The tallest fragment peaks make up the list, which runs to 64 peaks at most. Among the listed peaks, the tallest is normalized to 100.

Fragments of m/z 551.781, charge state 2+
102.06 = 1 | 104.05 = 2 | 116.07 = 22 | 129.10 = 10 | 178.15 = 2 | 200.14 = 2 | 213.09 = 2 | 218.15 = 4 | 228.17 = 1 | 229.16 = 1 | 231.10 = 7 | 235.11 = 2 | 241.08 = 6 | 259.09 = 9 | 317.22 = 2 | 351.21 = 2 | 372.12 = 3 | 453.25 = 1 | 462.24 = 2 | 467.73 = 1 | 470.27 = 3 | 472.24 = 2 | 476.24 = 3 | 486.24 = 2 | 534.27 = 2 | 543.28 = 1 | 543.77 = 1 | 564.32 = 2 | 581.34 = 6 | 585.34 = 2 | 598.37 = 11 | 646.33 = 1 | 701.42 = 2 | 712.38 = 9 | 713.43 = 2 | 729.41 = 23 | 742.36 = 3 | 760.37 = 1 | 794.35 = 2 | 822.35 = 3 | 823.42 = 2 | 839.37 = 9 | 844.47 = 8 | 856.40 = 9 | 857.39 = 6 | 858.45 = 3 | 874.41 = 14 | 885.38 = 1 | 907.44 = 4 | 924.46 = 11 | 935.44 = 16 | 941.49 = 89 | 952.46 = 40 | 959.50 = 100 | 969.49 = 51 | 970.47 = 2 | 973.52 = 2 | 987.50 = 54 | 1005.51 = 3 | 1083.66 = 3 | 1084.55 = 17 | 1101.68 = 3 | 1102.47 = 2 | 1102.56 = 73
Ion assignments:
ion	m/z
y1 +P	116.07
y2 +I	229.16
y5 +KNN	585.34
y6 +K	713.43
y7 +M	844.47
y8 +E	973.52
b2 +EE	259.09
b5 +MKK	646.33
b6 +N	760.37
b7 +N	874.41
b8 +I	987.50
b2-18	241.08
b3-18	372.12
b6-18	742.36
b7-18	856.40
b7-17	857.39
b8-18	969.49
b8-17	970.47
a1	102.06
a2	231.10
a8	959.50
precursor	1102.56
int. KNNI	470.27
imm M	104.05
Hits:
#1 EEMKKNNIP, probability 0.99
Elemental formula: C46H79N13O16S | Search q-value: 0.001 | Protein: eIF5-mimic protein 2 (BZW1, Q7L1Q6) | Location: 280-288 | Observed mass: 1101.547 Da

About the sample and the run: In terms of species, the sample is from Homo sapiens. Experimental condition: strain: HCT116; material: colon cancer cells. The peptides were not produced by a protease digestion step. Spectrometer: Orbitrap Fusion Lumos.